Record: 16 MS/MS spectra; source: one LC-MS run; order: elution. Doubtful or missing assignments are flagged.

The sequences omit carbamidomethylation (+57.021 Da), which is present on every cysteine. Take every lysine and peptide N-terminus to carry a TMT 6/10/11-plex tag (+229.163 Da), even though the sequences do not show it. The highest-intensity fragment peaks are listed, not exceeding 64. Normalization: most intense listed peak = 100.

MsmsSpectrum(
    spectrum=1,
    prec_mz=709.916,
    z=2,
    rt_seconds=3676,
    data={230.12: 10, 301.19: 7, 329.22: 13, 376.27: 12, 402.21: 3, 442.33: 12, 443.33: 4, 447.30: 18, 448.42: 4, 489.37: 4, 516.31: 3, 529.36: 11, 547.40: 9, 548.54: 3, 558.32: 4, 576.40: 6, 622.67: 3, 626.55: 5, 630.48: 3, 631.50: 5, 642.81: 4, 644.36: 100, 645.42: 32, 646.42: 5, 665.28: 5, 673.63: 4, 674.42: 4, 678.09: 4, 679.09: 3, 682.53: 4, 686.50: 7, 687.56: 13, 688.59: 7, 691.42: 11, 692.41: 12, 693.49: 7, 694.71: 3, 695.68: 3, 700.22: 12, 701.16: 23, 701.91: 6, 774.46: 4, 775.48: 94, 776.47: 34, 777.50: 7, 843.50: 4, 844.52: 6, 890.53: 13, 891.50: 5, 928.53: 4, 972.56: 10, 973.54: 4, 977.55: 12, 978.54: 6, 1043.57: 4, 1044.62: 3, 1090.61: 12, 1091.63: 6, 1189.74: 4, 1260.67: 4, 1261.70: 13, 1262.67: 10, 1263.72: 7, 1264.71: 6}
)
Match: VLSN[Deamidated]AQEAK, probability 99%
Identified fragments:
376.27  y1
447.30  y2
576.40  y3
775.48  y5
890.53  y6
977.55  y7
489.37  y7(2+)
1090.61  y8
329.22  b1
442.33  b2
529.36  b3
644.36  b4
843.50  b6
972.56  b7
1043.57  b8
558.32  y3-18
686.50  y4-18
301.19  a1
701.16  p-18(2+)
443.33  b2 isotope
448.42  y2 isotope
645.42  b4 isotope
776.47  y5 isotope
891.50  y6 isotope
973.54  b7 isotope
978.54  y7 isotope
1044.62  b8 isotope
1091.63  y8 isotope

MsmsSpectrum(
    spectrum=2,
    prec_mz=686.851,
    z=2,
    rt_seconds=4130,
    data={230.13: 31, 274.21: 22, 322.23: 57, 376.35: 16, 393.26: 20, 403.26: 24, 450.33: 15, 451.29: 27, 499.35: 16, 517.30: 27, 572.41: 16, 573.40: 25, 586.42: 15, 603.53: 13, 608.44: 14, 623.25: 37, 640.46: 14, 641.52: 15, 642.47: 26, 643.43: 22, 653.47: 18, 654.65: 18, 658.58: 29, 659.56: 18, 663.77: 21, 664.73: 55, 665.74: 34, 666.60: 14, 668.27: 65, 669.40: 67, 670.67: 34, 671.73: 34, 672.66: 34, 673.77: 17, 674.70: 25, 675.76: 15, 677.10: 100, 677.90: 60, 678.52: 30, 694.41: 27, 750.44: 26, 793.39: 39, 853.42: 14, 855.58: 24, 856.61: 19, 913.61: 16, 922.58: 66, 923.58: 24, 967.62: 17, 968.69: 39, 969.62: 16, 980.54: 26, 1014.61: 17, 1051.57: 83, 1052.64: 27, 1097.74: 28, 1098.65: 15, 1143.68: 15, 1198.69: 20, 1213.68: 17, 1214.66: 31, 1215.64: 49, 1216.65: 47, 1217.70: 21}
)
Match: YTEAVEQ[Deamidated]FR, probability 99%
Identified fragments:
322.23  y2
451.29  y3
750.44  y6
980.54  y8
393.26  b1
623.25  b3
694.41  b4
793.39  b5
922.58  b6
1051.57  b7
1198.69  b8
923.58  b6 isotope
1052.64  b7 isotope

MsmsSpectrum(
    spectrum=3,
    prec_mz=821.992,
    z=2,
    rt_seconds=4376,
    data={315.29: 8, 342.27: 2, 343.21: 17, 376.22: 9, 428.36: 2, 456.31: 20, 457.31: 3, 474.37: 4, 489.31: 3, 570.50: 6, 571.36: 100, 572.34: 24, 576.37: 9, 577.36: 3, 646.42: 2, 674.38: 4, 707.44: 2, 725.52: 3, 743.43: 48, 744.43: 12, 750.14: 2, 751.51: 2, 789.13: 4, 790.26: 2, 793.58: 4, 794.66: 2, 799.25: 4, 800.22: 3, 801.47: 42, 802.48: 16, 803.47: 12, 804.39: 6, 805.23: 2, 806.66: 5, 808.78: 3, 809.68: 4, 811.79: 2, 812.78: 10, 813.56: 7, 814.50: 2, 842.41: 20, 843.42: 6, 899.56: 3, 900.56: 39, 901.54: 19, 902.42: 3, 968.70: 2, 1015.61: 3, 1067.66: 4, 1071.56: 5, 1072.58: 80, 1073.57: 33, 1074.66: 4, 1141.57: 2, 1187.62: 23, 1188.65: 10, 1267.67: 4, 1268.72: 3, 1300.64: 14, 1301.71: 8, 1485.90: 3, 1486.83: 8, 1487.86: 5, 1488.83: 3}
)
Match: IIN[Deamidated]GDVPQSLK, probability 98%
Identified fragments:
376.22  y1
489.31  y2
576.37  y3
801.47  y5
900.56  y6
1015.61  y7
1072.58  y8
1187.62  y9
1300.64  y10
343.21  b1
456.31  b2
571.36  b3
743.43  b5
842.41  b6
1067.66  b8
1267.67  b10
315.29  a1
428.36  a2
812.78  p-18(2+)
457.31  b2 isotope
572.34  b3 isotope
577.36  y3 isotope
744.43  b5 isotope
802.48  y5 isotope
843.42  b6 isotope
901.54  y6 isotope
1073.57  y8 isotope
1188.65  y9 isotope
1268.72  b10 isotope
1301.71  y10 isotope

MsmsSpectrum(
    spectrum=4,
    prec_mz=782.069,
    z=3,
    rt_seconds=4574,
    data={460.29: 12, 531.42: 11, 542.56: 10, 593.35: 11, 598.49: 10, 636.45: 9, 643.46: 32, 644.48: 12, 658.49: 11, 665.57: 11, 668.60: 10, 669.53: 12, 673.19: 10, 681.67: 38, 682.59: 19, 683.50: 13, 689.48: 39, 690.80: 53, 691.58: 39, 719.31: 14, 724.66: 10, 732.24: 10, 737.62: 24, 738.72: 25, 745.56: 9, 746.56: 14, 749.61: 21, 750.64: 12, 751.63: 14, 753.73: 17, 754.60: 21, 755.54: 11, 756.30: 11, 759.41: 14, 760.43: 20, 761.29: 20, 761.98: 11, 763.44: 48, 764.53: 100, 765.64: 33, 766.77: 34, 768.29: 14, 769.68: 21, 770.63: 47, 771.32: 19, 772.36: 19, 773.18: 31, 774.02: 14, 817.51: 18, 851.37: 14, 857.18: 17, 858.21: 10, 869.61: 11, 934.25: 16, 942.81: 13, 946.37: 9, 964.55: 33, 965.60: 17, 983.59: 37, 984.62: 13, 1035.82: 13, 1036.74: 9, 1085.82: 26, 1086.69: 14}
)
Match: AQITPENPNWFQGTADAVR, probability 99%
Identified fragments:
460.29  y4
531.42  y5
689.48  y7
817.51  y8
964.55  y9
681.67  y12(2+)
851.37  y15(2+)
643.46  b4
869.61  b6
983.59  b7
690.80  b10(2+)
764.53  b11(2+)
857.18  b13(2+)
1085.82  b18(2+)
644.48  b4 isotope
984.62  b7 isotope

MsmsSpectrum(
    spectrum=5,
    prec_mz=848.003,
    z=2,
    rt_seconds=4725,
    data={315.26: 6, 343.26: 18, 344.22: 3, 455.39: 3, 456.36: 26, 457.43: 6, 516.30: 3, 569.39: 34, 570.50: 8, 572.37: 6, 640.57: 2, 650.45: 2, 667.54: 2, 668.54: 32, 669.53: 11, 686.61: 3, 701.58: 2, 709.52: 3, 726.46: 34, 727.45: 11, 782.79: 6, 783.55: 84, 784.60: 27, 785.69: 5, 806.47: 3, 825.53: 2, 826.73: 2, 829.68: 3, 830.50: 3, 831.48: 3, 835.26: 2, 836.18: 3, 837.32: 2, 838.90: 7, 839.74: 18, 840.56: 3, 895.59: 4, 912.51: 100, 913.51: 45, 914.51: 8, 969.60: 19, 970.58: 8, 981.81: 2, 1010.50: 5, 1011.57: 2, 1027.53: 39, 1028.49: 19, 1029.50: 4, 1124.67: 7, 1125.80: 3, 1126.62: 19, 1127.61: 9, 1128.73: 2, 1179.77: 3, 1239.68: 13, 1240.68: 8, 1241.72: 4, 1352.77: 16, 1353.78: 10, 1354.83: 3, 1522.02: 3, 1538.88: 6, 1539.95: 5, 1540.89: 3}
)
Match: IILVN[Deamidated]GEPLGAVNR, probability 99%
Identified fragments:
516.30  y5
726.46  y7
912.51  y9
1027.53  y10
1126.62  y11
1239.68  y12
1352.77  y13
343.26  b1
456.36  b2
569.39  b3
668.54  b4
783.55  b5
840.56  b6
969.60  b7
1179.77  b9
1010.50  y10-17
650.45  b4-18
315.26  a1
640.57  a4
457.43  b2 isotope
570.50  b3 isotope
669.53  b4 isotope
727.45  y7 isotope
784.60  b5 isotope
913.51  y9 isotope
970.58  b7 isotope
1011.57  y10-17 isotope
1028.49  y10 isotope
1127.61  y11 isotope
1240.68  y12 isotope
1353.78  y13 isotope

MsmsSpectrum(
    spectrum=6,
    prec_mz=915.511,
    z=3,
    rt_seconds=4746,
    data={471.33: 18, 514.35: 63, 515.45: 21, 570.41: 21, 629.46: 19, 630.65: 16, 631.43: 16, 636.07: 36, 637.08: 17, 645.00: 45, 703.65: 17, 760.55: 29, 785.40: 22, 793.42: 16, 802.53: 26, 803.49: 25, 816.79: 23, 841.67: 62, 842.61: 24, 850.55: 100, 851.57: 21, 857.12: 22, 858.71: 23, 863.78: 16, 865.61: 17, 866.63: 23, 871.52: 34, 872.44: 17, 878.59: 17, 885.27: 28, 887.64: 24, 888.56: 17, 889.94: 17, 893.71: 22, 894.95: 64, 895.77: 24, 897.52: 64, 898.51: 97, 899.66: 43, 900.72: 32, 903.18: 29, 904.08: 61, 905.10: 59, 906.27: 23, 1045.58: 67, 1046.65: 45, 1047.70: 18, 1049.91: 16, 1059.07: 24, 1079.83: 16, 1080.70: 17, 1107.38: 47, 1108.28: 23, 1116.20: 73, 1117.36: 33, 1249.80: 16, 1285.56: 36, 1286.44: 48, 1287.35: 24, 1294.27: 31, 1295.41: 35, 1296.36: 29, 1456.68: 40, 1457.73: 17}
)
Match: QLVSNSGKP[Oxidation]AQDSSIEDLILR, probability 65%
Identified fragments:
514.35  y4
629.46  y5
871.52  y7
1045.58  y9
645.00  y11(2+)
471.33  b2
570.41  b3
1456.68  b10
793.42  b11(2+)
850.55  b12(2+)
1116.20  b17(2+)
1285.56  b20(2+)
897.52  b7-18
515.45  y4 isotope
872.44  y7 isotope
1046.65  y9 isotope
1457.73  b10 isotope

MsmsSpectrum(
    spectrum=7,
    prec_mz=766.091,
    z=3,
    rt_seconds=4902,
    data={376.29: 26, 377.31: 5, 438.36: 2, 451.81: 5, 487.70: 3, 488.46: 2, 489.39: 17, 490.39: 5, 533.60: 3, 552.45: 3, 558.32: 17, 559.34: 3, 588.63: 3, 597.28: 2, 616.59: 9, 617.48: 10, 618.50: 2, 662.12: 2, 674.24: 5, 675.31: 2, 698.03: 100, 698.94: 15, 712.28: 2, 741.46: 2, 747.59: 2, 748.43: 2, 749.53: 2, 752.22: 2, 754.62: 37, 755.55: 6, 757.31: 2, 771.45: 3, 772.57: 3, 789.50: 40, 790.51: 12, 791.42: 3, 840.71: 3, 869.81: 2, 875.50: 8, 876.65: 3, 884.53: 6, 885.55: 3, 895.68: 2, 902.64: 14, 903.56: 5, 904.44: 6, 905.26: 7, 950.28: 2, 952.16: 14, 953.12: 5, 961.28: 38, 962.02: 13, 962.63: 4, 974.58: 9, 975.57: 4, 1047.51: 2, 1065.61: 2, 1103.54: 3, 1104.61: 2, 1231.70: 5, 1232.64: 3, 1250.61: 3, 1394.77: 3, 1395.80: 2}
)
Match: SQLPGYVEQYLN[Deamidated]GQIK, probability 95%
Identified fragments:
376.29  y1
489.39  y2
617.48  y3
789.50  y5
902.64  y6
451.81  y6(2+)
1065.61  y7
597.28  y8(2+)
558.32  b3
875.50  b6
974.58  b7
1103.54  b8
552.45  b8(2+)
1231.70  b9
616.59  b9(2+)
1394.77  b10
698.03  b10(2+)
754.62  b11(2+)
904.44  b14(2+)
961.28  b15(2+)
771.45  y5-18
884.53  y6-18
952.16  b15-18(2+)
377.31  y1 isotope
490.39  y2 isotope
559.34  b3 isotope
618.50  y3 isotope
790.51  y5 isotope
876.65  b6 isotope
903.56  y6 isotope
975.57  b7 isotope
1104.61  b8 isotope
1232.64  b9 isotope
1395.80  b10 isotope

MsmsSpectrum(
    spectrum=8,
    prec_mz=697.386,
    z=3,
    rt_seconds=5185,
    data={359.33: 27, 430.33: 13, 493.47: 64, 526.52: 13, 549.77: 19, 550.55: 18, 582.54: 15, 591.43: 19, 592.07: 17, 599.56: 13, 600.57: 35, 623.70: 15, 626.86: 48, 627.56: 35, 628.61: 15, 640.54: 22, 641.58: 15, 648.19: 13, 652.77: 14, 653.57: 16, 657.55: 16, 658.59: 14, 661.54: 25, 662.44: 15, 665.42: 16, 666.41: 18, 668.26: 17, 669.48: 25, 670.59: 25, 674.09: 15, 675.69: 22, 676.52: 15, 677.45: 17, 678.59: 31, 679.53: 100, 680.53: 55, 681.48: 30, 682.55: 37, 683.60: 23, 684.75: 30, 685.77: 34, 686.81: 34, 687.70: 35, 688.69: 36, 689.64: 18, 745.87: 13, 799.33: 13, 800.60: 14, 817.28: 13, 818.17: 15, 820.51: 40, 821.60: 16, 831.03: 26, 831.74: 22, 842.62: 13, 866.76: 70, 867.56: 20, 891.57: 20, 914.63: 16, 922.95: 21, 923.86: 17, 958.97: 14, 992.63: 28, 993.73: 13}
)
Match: AEAN[Deamidated]ALNAITAYNLALAR, probability 60% / AEANALN[Deamidated]AITAYNLALAR, probability 20%
Positional isomers that this scan does not fully resolve.
Identified fragments (top candidate):
359.33  y3
657.55  y6
820.51  y7
891.57  y8
992.63  y9
800.60  b6
914.63  b7
549.77  b9(2+)
600.57  b10(2+)
866.76  b15(2+)
669.48  b5-18
430.33  y4 or b2
831.03  y16(2+) or b14(2+)
821.60  y7 isotope
993.73  y9 isotope

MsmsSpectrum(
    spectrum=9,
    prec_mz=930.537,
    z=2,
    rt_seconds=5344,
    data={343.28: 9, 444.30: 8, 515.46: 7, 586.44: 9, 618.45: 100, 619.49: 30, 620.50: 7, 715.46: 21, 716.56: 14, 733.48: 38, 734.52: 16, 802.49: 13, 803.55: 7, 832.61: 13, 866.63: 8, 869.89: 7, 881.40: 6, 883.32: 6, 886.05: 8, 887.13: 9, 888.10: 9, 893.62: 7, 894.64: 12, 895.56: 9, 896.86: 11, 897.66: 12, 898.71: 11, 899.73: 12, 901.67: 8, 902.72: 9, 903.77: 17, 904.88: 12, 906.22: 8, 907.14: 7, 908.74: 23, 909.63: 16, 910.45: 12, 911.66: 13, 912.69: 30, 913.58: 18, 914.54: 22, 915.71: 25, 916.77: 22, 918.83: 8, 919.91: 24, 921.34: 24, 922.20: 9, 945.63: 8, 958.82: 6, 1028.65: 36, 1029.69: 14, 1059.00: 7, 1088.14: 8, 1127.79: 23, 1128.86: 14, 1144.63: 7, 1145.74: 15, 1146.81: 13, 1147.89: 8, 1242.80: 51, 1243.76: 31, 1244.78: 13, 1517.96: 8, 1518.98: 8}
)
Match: LTAAESLLVN[Deamidated]GSISVR, probability 98%
Identified fragments:
618.45  y6
733.48  y7
832.61  y8
945.63  y9
1145.74  y11
1517.96  y15
444.30  b2
515.46  b3
586.44  b4
715.46  b5
802.49  b6
915.71  b7
1028.65  b8
1127.79  b9
1242.80  b10
897.66  b7-18
343.28  b1 or y3-18
619.49  y6 isotope
734.52  y7 isotope
803.55  b6 isotope
1029.69  b8 isotope
1128.86  b9 isotope
1146.81  y11 isotope
1243.76  b10 isotope
1518.98  y15 isotope

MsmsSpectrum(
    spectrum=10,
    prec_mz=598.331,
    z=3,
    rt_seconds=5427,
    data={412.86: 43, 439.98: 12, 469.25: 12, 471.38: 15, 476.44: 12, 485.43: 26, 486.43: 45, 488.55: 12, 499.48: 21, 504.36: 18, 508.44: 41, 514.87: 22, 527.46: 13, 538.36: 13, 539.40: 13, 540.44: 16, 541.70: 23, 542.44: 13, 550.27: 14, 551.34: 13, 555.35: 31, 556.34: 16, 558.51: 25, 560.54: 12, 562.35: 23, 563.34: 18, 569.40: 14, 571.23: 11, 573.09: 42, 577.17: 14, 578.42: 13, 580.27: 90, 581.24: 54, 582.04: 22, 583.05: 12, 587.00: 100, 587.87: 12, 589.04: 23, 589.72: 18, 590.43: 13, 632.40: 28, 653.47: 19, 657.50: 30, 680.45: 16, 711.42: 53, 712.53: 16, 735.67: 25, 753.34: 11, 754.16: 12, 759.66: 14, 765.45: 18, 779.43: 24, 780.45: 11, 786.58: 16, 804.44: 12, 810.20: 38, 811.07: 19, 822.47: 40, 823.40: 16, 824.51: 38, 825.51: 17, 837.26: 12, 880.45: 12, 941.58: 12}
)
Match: IDPGVLFGSQDFIR, probability 90%
Identified fragments:
550.27  y4
765.45  y6
822.47  y7
485.43  y8(2+)
541.70  y9(2+)
555.35  b3
711.42  b5
824.51  b6
486.43  b7(2+)
514.87  b8(2+)
558.51  b9(2+)
810.20  b13(2+)
712.53  b5 isotope
823.40  y7 isotope
825.51  b6 isotope

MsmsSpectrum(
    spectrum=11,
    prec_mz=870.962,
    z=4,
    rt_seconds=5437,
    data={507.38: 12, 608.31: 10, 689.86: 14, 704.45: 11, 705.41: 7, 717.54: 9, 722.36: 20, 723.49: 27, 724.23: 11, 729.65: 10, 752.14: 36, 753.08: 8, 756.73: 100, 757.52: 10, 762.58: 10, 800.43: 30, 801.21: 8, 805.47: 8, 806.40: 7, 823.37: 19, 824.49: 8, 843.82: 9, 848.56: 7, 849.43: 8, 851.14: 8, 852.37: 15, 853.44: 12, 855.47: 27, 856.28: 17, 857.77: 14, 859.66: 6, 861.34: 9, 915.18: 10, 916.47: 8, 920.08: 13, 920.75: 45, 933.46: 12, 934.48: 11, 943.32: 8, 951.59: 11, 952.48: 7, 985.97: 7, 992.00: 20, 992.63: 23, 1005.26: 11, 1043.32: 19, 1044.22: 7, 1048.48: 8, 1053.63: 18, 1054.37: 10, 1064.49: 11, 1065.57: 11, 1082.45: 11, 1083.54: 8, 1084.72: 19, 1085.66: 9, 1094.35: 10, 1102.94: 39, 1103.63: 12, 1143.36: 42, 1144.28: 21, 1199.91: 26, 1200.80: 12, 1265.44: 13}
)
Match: VN[Deamidated]GFSIAAIDQRPGLDTVTVLMQTNTGQFR picked at isotope +1, probability 90%
Identified fragments:
507.38  y4
608.31  y5
722.36  y6
823.37  y7
951.59  y8
1082.45  y9
848.56  b6
1103.63  b9
752.14  b12(2+)
800.43  b13(2+)
943.32  b16(2+)
1043.32  b18(2+)
1143.36  b20(2+)
1199.91  b21(2+)
1265.44  b22(2+)
805.47  y7-18
933.46  y8-18
1064.49  y9-18
1084.72  b19-18(2+)
824.49  y7 isotope
952.48  y8 isotope
1083.54  y9 isotope

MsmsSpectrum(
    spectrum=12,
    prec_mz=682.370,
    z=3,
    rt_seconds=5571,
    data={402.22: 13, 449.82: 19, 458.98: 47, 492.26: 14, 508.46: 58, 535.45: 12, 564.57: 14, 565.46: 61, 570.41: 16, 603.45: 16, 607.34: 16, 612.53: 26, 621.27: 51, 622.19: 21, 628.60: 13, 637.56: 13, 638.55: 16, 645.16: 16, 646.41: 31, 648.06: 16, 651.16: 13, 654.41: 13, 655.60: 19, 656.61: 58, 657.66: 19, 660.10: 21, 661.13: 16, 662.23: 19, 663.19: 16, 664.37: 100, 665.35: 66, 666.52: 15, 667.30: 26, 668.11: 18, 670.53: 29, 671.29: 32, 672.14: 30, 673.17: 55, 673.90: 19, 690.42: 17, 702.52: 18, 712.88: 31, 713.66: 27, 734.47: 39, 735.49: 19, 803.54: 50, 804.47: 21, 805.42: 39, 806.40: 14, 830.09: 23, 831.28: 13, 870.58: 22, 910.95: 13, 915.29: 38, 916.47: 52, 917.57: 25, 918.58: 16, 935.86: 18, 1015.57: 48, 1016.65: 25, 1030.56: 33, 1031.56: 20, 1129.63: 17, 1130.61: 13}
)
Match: MTVELINPIAIEQ[Deamidated]GMR, probability 95%
Identified fragments:
492.26  y4
621.27  y5
734.47  y6
805.42  y7
1015.57  y9
508.46  y9(2+)
1129.63  y10
565.46  y10(2+)
690.42  b4
803.54  b5
916.47  b6
1030.56  b7
564.57  b8(2+)
656.61  b10(2+)
712.88  b11(2+)
870.58  b14(2+)
622.19  y5 isotope
735.49  y6 isotope
804.47  b5 isotope
806.40  y7 isotope
917.57  b6 isotope
1016.65  y9 isotope
1031.56  b7 isotope
1130.61  y10 isotope

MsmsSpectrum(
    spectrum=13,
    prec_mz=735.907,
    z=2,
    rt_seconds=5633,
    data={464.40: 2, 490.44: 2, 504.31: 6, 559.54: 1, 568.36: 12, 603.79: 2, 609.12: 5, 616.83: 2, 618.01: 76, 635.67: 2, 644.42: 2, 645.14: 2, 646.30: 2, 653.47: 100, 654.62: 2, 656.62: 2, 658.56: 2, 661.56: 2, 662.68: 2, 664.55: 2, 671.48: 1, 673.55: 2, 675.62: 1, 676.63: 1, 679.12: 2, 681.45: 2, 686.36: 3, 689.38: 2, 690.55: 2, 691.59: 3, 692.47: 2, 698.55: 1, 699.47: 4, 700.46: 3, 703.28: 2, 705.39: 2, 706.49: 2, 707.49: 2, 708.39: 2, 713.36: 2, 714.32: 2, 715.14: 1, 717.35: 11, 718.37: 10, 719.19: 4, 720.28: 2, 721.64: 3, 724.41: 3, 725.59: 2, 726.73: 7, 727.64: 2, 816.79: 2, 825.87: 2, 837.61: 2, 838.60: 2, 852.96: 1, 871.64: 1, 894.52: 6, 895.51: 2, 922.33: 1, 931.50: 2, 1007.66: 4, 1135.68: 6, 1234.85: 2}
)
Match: FLSSTELQVAF, probability 90%
Identified fragments:
1007.66  b7
1135.68  b8

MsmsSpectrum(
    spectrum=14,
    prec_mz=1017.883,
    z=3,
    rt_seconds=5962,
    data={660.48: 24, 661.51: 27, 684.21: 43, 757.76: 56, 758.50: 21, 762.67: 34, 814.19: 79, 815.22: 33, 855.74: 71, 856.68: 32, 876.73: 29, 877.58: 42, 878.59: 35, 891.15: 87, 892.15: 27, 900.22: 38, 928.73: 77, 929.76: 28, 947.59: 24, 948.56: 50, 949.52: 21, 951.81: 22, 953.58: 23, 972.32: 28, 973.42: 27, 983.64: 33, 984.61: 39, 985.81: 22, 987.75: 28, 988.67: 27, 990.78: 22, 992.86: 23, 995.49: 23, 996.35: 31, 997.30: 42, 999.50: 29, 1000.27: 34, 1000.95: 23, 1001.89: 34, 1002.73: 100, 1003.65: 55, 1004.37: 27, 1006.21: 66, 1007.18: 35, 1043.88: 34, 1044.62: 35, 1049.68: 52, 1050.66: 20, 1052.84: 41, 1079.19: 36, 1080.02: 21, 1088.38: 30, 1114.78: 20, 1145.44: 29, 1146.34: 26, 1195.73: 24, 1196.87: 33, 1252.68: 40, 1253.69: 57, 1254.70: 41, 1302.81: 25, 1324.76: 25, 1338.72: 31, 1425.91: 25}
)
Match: ELGMPIIMHDFLTAGFTAN[Deamidated]TTLAK, probability 95%
Identified fragments:
661.51  y4
762.67  y5
877.58  y6
948.56  y7
1049.68  y8
1253.69  y10
1324.76  y11
1425.91  y12
660.48  b4
983.64  b7
1114.78  b8
684.21  b10(2+)
814.19  b12(2+)
900.22  b14(2+)
928.73  b15(2+)
1052.84  b17(2+)
1088.38  b18(2+)
1338.72  b23(2+)
1196.87  y20(2+) or y9
949.52  y7 isotope
1050.66  y8 isotope
1254.70  y10 isotope

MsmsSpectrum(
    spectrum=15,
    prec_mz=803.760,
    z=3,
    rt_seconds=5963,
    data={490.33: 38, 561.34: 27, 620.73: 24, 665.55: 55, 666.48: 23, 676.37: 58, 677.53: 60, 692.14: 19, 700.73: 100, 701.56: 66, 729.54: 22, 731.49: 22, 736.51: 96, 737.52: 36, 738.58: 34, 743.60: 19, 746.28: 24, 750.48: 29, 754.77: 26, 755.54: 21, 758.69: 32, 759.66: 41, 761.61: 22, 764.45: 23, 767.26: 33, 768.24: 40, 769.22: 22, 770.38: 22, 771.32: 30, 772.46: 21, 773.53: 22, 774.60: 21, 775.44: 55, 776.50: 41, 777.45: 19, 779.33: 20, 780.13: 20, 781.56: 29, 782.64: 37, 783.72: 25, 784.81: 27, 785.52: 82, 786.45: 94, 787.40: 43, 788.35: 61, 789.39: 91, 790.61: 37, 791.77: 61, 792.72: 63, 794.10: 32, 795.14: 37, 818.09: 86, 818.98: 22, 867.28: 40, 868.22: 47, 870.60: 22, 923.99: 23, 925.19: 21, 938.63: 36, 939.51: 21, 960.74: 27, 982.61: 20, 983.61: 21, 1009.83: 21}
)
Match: QAANWLMGDIAAYVN[Deamidated]ANK, probability 90%
Identified fragments:
490.33  y2
561.34  y3
676.37  y4
775.44  y5
938.63  y6
665.55  b10(2+)
700.73  b11(2+)
736.51  b12(2+)
818.09  b13(2+)
960.74  b16(2+)
939.51  y6 isotope

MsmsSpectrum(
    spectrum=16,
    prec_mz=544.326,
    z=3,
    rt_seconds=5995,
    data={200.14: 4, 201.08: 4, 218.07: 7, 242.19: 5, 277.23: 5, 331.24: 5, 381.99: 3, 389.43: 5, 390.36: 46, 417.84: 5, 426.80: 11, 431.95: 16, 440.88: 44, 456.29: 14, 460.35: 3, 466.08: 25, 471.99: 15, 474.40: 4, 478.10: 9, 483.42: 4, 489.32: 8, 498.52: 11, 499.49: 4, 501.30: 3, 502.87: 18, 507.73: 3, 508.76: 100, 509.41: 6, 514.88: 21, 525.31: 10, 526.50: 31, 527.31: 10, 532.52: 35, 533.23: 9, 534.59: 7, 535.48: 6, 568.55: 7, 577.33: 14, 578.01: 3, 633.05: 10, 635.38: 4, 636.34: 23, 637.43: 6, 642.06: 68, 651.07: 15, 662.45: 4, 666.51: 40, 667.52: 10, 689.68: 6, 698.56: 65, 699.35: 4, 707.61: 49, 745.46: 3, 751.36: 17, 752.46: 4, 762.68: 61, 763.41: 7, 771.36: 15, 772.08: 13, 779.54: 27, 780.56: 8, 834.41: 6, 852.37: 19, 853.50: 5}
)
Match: ILPLLTDGTFLQA, probability 90%
Identified fragments:
218.07  y2
331.24  y3
636.34  y6
751.36  y7
852.37  y8
456.29  b2
666.51  b4
779.54  b5
390.36  b5(2+)
440.88  b6(2+)
498.52  b7(2+)
577.33  b9(2+)
651.07  b10(2+)
707.61  b11(2+)
771.36  b12(2+)
200.14  y2-18
201.08  y2-17
834.41  y8-18
431.95  b6-18(2+)
489.32  b7-18(2+)
642.06  b10-18(2+)
698.56  b11-18(2+)
762.68  b12-18(2+)
525.31  a3
637.43  y6 isotope
667.52  b4 isotope
752.46  y7 isotope
780.56  b5 isotope
853.50  y8 isotope

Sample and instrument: Sample source (organism): Synechococcus elongatus PCC 7942 = FACHB-805. Conditions of this sample: strain: PCC 7942; time: dawn; extract: insoluble pellet fraction. The protein sample was treated with trypsin for digestion. Measured on Orbitrap Fusion Lumos (CID). Expect fragment mass errors of up to 0.5 m/z.